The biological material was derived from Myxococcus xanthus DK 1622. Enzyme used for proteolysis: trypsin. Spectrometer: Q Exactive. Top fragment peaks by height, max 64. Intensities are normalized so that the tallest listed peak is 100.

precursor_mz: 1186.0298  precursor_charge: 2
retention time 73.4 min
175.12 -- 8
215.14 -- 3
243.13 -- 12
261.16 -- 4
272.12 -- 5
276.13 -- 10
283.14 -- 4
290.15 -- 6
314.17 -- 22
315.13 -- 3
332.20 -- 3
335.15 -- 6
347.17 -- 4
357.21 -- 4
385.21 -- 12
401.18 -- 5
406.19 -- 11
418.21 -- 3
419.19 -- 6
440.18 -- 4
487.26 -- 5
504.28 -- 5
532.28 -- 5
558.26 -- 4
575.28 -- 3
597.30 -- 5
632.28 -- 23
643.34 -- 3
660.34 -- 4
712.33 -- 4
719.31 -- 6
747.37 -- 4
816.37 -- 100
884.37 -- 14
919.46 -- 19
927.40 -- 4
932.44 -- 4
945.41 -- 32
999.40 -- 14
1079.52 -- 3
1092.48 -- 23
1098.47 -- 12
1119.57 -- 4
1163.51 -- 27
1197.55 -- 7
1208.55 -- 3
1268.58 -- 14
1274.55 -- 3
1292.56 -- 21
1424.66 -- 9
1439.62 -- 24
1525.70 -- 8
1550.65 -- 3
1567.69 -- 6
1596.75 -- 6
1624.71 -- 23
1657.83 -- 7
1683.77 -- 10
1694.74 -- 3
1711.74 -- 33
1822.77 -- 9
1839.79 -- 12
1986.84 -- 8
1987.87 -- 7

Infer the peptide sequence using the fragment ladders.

The precursor ion at m/z 1186.0298 carries charge 2+, so its neutral mass is 2370.045 Da.

With water plus a proton (19.018) as the starting point, the y ladder from the C-terminus reads:
y1 175.12: +156.10 = R
y2 335.15: +160.03 = C(+57.02)
y3 406.19: +71.04 = A
y5 632.28: +226.09 = a gap that could be E + P
y6 719.31: +87.03 = S
y7 816.37: +97.06 = P
y8 945.41: +129.04 = E
y9 1092.48: +147.07 = F
y10 1163.51: +71.03 = A
y11 1292.56: +129.05 = E
y12 1439.62: +147.06 = F
y13 1567.69: +128.07 = Q
y14 1624.71: +57.02 = G
y15 1711.74: +87.03 = S
y16 1839.79: +128.05 = Q
From the last y ion up to MH+: 531.26 = unidentified residues

We read the b series from the N-terminus, starting from a proton (1.007):
b2 243.13: +242.12 = a gap that could be E + L/I, or K + N
b3 314.17: +71.04 = A
b4 385.21: +71.04 = A
b5 532.28: +147.07 = F
b6 660.34: +128.06 = Q
b7 747.37: +87.03 = S
b9 932.44: +185.07 = a gap that could be A + N, or G + Q
b10 1079.52: +147.08 = F
b11 1208.55: +129.03 = E

Sequence with mass gaps: (242.12 Da)AAFQSGQFEAFEPS(226.09 Da)AC[Carbamidomethyl]R.

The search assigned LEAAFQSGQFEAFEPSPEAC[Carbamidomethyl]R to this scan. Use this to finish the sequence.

- LE: calculated 242.127, observed 242.12
- PE: calculated 226.095, observed 226.09
Total: 2370.059 Da calculated, 2370.045 Da from the precursor.

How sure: 0.90
Fragment ions: y1 (175.12) | a2 (215.14) | b2 (243.13) | EAA internal (272.12) | FQ internal (276.13) | AAF internal (290.15) | b3 (314.17) | y2 (335.15) | AFQ internal (347.17) | a4 (357.21) | b4 (385.21) | QSGQ internal (401.18) | y3 (406.19) | AAFQ internal (418.21) | EAAF internal (419.19) | a5 (504.28) | b5 (532.28) | y5 (632.28) | b6 (660.34) | y6 (719.31) | b7 (747.37) | y7 (816.37) | y8-H2O (927.40) | b9 (932.44) | y8 (945.41) | b10 (1079.52) | y9 (1092.48) | y10 (1163.51) | b11 (1208.55) | y11-H2O (1274.55) | y11 (1292.56) | y12 (1439.62) | y13-NH3 (1550.65) | y13 (1567.69) | y14 (1624.71) | y15 (1711.74) | y16-NH3 (1822.77) | y16 (1839.79)